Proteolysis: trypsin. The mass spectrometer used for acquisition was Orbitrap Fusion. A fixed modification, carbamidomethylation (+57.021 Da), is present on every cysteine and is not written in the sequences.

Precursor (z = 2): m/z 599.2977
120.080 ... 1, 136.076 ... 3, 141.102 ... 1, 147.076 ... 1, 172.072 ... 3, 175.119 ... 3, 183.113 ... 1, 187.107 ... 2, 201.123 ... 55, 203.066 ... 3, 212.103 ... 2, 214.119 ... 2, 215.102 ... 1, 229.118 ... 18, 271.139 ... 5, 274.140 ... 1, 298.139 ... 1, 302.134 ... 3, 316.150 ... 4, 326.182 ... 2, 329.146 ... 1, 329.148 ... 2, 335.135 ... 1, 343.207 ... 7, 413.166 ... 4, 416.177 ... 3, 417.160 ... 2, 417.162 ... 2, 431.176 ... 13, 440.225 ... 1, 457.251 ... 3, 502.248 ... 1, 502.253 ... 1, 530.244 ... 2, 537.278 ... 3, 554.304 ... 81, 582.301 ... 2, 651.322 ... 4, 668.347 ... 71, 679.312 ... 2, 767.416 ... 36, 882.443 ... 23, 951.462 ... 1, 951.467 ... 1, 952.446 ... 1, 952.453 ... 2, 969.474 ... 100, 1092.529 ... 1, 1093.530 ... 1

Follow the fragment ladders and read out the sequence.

Precursor neutral mass is 1196.581 Da (m/z 599.2977, charge state 2+).

y series from the C-terminal end, starting value H2O + H+ (19.018):
y1 175.119: +156.101 = R
y3 343.207: +168.088 = a gap (could be A + P, in either order)
y4 457.251: +114.044 = N
y5 554.304: +97.053 = P
y6 668.347: +114.043 = N
y7 767.416: +99.069 = V
y8 882.443: +115.027 = D
y9 969.474: +87.031 = S
What remains between the final y ion and the whole peptide (MH+)? 228.11 = a gap (could be D + L/I, or E + V, in either order)

Starting from a proton (1.007), the b series reads from the N-terminus:
b2 229.118: +228.111 = a gap (could be D + L/I, or E + V, or M + P, in either order)
b3 316.150: +87.032 = S
b4 431.176: +115.026 = D
b5 530.244: +99.068 = V

What the steps support is [228.111 Da]SDVNPN[168.088 Da]R; they leave the rest open.

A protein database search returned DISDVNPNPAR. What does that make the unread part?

- DI: calculated 228.111, observed 228.111
- PA: calculated 168.090, observed 168.088
Total: 1196.579 Da calculated, 1196.581 Da from the precursor.

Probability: 0.99
Ion assignments: 175.119 -> y1; 187.107 -> internal DV-CO; 201.123 -> a2; 203.066 -> internal SD; 212.103 -> internal NP; 214.119 -> internal VN; 215.102 -> internal DV; 229.118 -> b2; 298.139 -> b3-H2O; 302.134 -> internal SDV; 316.150 -> b3; 326.182 -> y3-NH3; 329.146 -> internal DVN; 343.207 -> y3; 413.166 -> b4-H2O; 416.177 -> internal SDVN; 431.176 -> b4; 440.225 -> y4-NH3; 457.251 -> y4; 502.248 -> a5; 530.244 -> b5; 537.278 -> y5-NH3; 554.304 -> y5; 651.322 -> y6-NH3; 668.347 -> y6; 767.416 -> y7; 882.443 -> y8; 951.462 -> y9-H2O; 969.474 -> y9